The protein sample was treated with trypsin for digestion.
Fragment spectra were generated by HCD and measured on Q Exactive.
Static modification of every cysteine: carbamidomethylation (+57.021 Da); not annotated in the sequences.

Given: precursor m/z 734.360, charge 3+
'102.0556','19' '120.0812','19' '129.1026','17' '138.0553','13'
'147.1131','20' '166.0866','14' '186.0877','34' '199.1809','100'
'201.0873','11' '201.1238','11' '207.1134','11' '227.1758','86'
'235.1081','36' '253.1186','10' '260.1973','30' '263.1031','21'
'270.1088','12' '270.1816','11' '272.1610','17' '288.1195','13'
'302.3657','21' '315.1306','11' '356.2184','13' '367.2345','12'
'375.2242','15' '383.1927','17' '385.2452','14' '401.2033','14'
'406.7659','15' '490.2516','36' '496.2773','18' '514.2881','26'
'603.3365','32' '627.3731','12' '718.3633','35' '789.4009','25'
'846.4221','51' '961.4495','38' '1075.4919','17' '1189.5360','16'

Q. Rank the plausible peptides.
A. LLESAIANAENNN(deam)GADIDDLK
Chance of being right: 0.98

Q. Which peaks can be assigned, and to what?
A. 147.1131 = y1; 260.1973 = y2; 375.2242 = y3; 490.2516 = y4; 603.3365 = y5; 718.3633 = y6; 789.4009 = y7; 846.4221 = y8; 961.4495 = y9; 1075.4919 = y10; 1189.5360 = y11; 227.1758 = b2; 356.2184 = b3; 514.2881 = b5; 627.3731 = b6; 129.1026 = y1-H2O; 496.2773 = b5-H2O; 199.1809 = a2; 186.0877 = internal AN; 201.0873 = internal AE; 270.1088 = internal ESA-H2O; 272.1610 = internal SAI; 288.1195 = internal ESA; 315.1306 = internal NAE; 401.2033 = internal LESA; 102.0556 = E immonium

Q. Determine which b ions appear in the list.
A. b2, b3, b5 and b6.

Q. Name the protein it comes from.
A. Large ribosomal subunit protein uL22 (rplV, Q5ZYN8), residues 51 to 71.

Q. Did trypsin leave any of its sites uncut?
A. No, none.

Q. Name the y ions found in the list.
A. y1, y2, y3, y4, y5, y6, y7, y8, y9, y10 and y11.